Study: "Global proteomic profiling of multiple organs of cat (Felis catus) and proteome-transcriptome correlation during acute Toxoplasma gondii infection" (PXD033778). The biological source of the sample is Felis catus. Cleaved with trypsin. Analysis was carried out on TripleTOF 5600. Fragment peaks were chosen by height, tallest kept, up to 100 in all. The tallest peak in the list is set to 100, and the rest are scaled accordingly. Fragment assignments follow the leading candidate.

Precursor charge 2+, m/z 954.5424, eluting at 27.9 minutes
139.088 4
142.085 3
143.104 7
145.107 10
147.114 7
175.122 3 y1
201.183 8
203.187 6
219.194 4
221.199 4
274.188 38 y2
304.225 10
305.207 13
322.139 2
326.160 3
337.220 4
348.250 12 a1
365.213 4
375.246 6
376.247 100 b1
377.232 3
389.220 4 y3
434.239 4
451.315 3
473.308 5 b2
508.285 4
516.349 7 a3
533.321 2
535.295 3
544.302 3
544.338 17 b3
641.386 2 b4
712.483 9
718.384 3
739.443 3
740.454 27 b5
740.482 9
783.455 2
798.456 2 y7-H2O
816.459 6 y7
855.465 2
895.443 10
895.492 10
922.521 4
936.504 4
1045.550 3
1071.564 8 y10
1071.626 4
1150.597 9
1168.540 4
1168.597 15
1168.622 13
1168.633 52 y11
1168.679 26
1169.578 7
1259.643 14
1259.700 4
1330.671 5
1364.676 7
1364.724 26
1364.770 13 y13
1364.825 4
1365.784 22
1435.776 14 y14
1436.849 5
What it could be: {"[iTRAQ8plex]-APAPVPPGTVTQVDVR": "99%"}
Chemical formula: C78[13C]7H142N23[15N]O25
Calculated monoisotopic mass: 1907.0783 Da
Cleavages seen: 10 of 15
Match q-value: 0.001
Protein: SH3 domain-containing protein (EPS8, A0ABI7Z1D7)
Location: 316-331
Protein's organism: Felis catus
Observed mass: 1907.070 Da
Residues the ladder does not order: P7-T9, V10-V13